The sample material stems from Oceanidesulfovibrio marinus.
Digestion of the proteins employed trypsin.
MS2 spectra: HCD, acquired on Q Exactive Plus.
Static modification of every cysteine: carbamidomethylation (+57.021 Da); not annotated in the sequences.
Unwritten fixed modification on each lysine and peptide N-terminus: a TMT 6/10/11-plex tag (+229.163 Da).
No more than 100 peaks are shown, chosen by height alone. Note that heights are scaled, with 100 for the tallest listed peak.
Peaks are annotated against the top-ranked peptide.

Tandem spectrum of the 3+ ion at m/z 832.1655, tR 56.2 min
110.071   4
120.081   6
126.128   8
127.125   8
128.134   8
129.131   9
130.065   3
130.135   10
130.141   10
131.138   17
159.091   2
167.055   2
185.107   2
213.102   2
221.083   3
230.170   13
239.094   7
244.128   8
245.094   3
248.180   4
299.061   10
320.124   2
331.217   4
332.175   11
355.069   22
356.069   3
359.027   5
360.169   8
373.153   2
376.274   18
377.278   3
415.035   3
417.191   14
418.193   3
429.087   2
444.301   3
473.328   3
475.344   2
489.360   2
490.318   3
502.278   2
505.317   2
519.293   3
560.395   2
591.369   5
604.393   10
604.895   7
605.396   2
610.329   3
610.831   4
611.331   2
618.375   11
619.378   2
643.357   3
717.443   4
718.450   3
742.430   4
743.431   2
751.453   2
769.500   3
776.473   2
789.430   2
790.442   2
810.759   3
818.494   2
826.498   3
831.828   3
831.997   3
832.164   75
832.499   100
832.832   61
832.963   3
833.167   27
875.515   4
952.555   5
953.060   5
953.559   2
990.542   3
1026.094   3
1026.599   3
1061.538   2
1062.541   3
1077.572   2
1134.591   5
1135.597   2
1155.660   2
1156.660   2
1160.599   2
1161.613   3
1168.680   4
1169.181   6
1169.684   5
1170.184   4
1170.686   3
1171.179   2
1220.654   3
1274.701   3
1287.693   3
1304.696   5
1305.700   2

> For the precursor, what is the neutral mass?
Evaluating 3 × (m/z − 1.00728) gives 2493.475 Da.

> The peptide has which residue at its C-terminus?
That is lysine (K).

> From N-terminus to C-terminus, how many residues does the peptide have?
15 residues in total.

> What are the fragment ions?
* 376.274 = y1
* 475.344 = y2
* 751.453 = y4
* 604.393 = y6 2+
* 952.555 = y12 2+
* 1026.094 = y13 2+
* 331.217 = b1
* 444.301 = b2
* 591.369 = b3
* 1287.693 = b9
* 832.164 = prec 3+
* 120.081 = imm F
* 230.170 = tag ion
* 126.128 = reporter ion
* 127.125 = reporter ion
* 128.134 = reporter ion
* 129.131 = reporter ion
* 130.135 = reporter ion
* 130.141 = reporter ion
* 131.138 = reporter ion
* 377.278 = y1 13C
* 604.895 = y6 2+ 13C
* 605.396 = y6 2+ 13C2
* 832.499 = prec 3+ 13C
* 832.832 = prec 3+ 13C2
* 833.167 = prec 3+ 13C3
* 953.060 = y12 2+ 13C
* 953.559 = y12 2+ 13C2
* 1026.599 = y13 2+ 13C

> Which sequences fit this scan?
TIFPELEIDKVEFVK [0.99]